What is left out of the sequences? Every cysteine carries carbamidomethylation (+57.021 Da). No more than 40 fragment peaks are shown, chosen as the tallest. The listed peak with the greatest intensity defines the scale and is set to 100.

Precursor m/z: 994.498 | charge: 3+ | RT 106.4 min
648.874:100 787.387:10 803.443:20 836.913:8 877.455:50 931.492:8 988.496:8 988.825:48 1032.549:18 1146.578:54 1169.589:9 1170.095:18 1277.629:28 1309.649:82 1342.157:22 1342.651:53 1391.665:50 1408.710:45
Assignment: AKVESEGNTTEGEKIVYNTQTQVATAGR (good)
Modified residues: none
Molecular formula: C124H205N37O48
Explained intensity: 76%
Backbone bonds with an ion: 10 of 27
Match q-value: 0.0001
Organism: Pseudomonas putida
Observed mass: 2980.472 Da
Stretches of unproven order: A1-K2, S5-E6, G7-I15, T21-R28
Annotated peaks: 1309.649 is y(12), 1146.578 is y(11), 1342.651 is y(25)(2+) M+1, 1391.665 is y(26)(2+), 988.825 is precursor-17(3+), 1408.710 is y(13), 1277.629 is y(24)(2+), 1342.157 is y(25)(2+), 803.443 is y(8), 1032.549 is y(10), 1170.095 is y(22)(2+) M+1, 787.387 is b(15)(2+), 1169.589 is y(22)(2+), 836.913 is b(16)(2+), 988.496 is precursor-18(3+), 931.492 is y(9)

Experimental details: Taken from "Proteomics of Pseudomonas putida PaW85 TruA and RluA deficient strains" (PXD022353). The specimen is from Pseudomonas putida KT2440. Conditions of this sample: strain: PaW85 (KT2440 isogenic); material: whole cells; genotype: wild type; medium: M9 glucose + casamino acids; time: mid-log phase. Enzyme: trypsin. Instrument used: LTQ Orbitrap XL.